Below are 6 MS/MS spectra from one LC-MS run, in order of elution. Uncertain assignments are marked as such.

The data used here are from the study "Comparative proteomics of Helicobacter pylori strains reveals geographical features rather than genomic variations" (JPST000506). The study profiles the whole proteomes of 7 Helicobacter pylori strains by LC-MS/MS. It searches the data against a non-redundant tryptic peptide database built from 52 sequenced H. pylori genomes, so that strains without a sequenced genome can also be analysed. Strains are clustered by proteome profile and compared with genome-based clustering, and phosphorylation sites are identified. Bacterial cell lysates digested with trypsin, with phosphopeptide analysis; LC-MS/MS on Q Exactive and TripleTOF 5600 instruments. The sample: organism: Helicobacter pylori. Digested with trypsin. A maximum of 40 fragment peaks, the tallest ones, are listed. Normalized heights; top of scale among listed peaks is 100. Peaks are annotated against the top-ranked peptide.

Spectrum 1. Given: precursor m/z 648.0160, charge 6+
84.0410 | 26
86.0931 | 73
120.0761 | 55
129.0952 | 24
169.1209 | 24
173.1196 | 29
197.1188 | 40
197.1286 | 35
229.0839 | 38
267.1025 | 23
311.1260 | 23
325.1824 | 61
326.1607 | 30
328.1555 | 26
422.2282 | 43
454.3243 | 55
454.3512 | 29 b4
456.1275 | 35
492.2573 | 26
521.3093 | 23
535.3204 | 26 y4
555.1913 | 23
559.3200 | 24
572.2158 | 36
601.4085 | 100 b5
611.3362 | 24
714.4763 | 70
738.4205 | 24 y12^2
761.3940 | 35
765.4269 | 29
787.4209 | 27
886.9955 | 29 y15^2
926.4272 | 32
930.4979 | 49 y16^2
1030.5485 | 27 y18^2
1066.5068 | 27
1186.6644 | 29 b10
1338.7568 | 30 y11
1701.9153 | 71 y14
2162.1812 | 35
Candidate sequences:
1. KLIVFLNENN[+0.9840]VPVQLTSISAPEHKFEGLTQIFQK: 20%
2. KLIVFLN[+0.9840]ENNVPVQLTSISAPEHKFEGLTQIFQK: 15%
3. KLIVFLNEN[+0.9840]NVPVQLTSISAPEHKFEGLTQIFQK: 15%
The peaks do not settle the modification site.

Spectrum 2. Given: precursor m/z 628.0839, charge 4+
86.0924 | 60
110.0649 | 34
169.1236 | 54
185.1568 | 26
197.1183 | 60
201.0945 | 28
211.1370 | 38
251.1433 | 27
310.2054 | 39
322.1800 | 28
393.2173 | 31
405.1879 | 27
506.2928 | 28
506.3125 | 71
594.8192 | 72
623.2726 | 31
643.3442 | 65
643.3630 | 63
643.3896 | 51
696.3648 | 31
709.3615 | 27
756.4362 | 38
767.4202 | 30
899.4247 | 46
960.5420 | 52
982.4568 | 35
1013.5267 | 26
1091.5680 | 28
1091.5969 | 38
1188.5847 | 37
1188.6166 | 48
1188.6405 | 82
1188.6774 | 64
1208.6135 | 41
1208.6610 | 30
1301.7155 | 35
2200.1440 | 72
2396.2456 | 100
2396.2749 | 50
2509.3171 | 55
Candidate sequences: unidentified

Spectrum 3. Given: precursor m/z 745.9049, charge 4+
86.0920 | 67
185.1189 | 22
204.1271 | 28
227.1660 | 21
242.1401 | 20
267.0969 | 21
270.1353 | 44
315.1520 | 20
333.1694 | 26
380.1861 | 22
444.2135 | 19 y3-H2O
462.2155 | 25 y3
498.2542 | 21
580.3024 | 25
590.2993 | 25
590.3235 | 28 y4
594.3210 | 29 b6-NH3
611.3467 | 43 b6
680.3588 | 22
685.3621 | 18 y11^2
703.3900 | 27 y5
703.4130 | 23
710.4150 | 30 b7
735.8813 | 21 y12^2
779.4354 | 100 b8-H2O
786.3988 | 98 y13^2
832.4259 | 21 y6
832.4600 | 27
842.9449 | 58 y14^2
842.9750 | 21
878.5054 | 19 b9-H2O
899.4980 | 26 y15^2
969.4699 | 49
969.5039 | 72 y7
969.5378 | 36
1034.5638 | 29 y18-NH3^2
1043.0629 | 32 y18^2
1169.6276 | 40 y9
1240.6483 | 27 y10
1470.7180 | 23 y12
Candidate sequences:
1. IALQNAVSVSSLLLTTEATVHEIKEE[+57.0215]K: 35%
2. IALQNAVSVSSLLLTTEATVHEIKE[+57.0215]EK: 30%
3. IALQNAVSVSSLLLTTEATVHEIKEEK[+57.0215]: 5%
The peaks do not settle the modification site.

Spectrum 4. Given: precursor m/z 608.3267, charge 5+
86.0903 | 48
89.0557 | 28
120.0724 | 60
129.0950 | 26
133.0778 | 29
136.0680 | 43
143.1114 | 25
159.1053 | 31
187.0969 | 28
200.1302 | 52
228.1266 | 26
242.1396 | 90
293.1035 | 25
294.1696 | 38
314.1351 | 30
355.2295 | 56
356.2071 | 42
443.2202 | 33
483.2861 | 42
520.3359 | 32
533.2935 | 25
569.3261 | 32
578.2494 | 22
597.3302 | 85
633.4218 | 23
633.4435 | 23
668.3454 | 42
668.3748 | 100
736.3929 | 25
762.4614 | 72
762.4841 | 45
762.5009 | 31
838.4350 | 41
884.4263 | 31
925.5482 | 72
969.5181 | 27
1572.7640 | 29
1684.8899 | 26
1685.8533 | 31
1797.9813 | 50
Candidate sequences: not identified

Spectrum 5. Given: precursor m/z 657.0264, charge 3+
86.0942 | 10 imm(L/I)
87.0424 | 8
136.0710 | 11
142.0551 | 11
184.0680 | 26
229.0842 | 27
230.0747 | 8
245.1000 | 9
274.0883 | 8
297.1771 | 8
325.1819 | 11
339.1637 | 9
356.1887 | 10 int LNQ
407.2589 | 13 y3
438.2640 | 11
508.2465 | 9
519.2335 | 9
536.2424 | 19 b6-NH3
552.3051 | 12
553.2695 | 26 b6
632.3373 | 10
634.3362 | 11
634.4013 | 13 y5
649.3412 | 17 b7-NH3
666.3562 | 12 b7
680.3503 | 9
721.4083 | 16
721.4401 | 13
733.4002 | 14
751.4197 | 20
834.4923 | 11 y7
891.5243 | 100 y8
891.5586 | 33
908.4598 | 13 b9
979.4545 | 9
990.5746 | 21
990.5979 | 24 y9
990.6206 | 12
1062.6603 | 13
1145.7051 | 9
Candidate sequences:
1. [+57.0215]-GNPGGLLNQAVGLSNLFIK: 35%

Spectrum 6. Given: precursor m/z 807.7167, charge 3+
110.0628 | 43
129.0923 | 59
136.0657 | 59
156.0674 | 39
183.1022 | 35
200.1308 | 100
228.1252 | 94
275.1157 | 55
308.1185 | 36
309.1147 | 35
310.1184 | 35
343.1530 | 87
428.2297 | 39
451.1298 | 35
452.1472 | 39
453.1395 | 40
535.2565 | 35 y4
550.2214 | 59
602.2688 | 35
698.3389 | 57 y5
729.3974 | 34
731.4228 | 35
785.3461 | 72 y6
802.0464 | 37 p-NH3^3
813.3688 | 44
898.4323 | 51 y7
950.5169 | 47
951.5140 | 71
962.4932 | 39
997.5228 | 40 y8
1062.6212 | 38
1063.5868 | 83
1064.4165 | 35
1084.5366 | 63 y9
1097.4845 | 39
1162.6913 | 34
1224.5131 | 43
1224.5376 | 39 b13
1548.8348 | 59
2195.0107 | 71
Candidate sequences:
1. QVVC[+57.0215]AASDGATAALSVISYLEHH with a sodium ion in place of a proton (+21.982 Da) (unlocalised): 40%